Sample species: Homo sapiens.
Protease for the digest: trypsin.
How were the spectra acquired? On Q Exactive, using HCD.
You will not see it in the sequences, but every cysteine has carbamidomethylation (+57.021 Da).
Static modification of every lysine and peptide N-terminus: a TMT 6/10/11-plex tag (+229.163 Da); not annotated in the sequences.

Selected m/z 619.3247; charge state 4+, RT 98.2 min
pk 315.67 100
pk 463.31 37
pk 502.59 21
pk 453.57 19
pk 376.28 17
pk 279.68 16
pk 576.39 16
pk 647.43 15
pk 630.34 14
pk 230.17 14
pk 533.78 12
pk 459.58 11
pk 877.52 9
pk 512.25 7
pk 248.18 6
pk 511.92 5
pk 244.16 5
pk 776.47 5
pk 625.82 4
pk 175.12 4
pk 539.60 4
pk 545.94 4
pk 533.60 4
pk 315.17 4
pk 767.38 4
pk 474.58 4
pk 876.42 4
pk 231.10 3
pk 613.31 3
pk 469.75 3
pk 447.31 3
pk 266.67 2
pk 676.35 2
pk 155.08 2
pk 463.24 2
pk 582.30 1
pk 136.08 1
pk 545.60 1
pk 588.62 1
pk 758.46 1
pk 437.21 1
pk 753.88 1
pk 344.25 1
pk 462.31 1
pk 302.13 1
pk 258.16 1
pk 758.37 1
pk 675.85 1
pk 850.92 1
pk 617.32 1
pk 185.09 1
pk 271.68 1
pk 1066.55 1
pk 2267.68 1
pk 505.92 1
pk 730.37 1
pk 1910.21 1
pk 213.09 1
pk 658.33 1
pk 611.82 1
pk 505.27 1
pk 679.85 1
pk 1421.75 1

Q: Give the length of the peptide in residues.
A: Its length is 20 residues.

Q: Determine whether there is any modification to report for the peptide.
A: Yes. Reportable: oxidation on M12.

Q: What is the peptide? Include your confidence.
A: REDPGPGAGPSM[+15.9949]AETEALSK
How sure: 90%

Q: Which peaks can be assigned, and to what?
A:
- 155.08: internal PG
- 185.09: internal PS
- 213.09: internal DP
- 230.17: intact tag
- 231.10: internal ET
- 258.16: b2^2+
- 302.13: internal AET
- 315.67: b3^2+
- 376.28: y1
- 437.21: internal PGPGAG
- 463.31: y2
- 469.75: b7^2+
- 505.27: b8^2+
- 533.78: b9^2+
- 576.39: y3
- 582.30: b10^2+
- 613.31: b3-NH3
- 625.82: b11^2+
- 630.34: b3
- 647.43: y4
- 758.46: y5-H2O
- 776.47: y5
- 877.52: y6
- 1066.55: b9

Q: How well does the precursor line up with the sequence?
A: From the calculated m/z, 619.3204, an error of +7.0 ppm follows.